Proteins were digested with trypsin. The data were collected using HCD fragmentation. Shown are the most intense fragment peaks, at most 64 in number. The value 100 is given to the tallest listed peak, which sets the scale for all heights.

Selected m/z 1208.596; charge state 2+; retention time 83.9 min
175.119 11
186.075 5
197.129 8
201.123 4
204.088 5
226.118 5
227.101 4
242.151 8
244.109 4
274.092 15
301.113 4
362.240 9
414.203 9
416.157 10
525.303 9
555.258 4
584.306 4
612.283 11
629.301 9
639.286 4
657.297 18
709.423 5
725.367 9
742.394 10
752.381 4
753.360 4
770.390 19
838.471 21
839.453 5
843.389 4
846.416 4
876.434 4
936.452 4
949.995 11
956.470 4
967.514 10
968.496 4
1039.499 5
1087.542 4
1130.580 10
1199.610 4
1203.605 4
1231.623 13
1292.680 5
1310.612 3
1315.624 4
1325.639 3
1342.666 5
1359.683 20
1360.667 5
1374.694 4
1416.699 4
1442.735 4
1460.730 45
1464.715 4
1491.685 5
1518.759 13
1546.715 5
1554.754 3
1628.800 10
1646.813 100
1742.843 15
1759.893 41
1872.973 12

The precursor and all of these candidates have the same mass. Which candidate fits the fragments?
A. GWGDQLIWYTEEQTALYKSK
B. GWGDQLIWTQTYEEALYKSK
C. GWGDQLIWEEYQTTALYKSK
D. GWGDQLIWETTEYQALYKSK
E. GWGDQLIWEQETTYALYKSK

Selected: B, GWGDQLIWTQTYEEALYKSK.

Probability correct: 0.99
Fragment assignments:
  242.151 QL internal
  244.109 b2
  301.113 GDQ internal
  362.240 y3
  416.157 b4
  525.303 y4
  629.301 a6
  639.286 b6-H2O
  657.297 b6
  709.423 y6
  742.394 a7
  752.381 b7-H2O
  753.360 b7-NH3
  770.390 b7
  838.471 y7
  956.470 b8
  967.514 y8
  1039.499 b9-H2O
  1130.580 y9
  1199.610 precursor-H2O(2+)
  1231.623 y10
  1342.666 y11-NH3
  1359.683 y11
  1442.735 y12-H2O
  1460.730 y12
  1628.800 y13-H2O
  1646.813 y13
  1742.843 y14-NH3
  1759.893 y14
  1872.973 y15